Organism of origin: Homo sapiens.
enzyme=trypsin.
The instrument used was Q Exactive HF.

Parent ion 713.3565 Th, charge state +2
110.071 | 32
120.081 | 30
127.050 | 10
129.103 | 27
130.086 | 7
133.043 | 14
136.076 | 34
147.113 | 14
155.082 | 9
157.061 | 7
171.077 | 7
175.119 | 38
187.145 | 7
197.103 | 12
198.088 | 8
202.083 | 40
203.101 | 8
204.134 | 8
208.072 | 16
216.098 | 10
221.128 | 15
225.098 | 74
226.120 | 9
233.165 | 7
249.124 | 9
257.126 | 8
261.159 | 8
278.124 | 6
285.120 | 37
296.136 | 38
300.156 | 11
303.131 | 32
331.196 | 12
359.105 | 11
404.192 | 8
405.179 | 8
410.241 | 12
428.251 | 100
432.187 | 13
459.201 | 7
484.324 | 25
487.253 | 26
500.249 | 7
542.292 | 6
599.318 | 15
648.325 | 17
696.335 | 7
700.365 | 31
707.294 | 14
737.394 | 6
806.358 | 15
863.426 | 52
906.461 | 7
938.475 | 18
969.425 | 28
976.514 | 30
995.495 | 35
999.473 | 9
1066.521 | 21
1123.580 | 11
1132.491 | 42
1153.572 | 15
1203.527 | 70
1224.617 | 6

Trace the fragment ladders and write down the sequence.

The neutral mass is 1424.698 Da for the 2+ precursor at m/z 713.3565.

y ions, from the C-terminus, starting at water plus a proton (19.018):
y1 147.113: +128.095 = K
y3 331.196: +184.083 = a gap consistent with P + S
y4 428.251: +97.055 = P
y5 542.292: +114.041 = N
y6 599.318: +57.026 = G
y7 700.365: +101.047 = T
y8 863.426: +163.061 = Y
y9 976.514: +113.088 = L/I
y10 1123.580: +147.066 = F
y11 1224.617: +101.037 = T
Step from the last y ion to MH+: 201.09 = a gap consistent with N + S

From the N-terminus, the b series, with one proton (1.007) as its origin:
b2 202.083: +201.076 = a gap consistent with N + S
b3 303.131: +101.048 = T

Putting the steps together: [gap 201.076]TFLYTGNP[gap 184.083]K. This is not a full sequence. L = Leu or Ile.

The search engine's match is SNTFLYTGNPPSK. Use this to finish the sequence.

The gap of 201.076 is SN, calculated 201.075.
The gap of 184.083 is PS, calculated 184.085.
Total: 1424.694 Da calculated, 1424.698 Da from the precursor.

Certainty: firm, 99%
Peak assignments: 120.08 [imm(F)], 129.10 [y1-H2O], 130.09 [y1-NH3], 136.08 [imm(Y)], 147.11 [y1], 202.08 [b2], 285.12 [b3-H2O], 300.16 [y6++], 303.13 [b3], 331.20 [y3], 410.24 [y4-H2O], 428.25 [y4], 432.19 [b4-H2O], 542.29 [y5], 599.32 [y6], 700.37 [y7], 863.43 [y8], 976.51 [y9], 1123.58 [y10], 1224.62 [y11]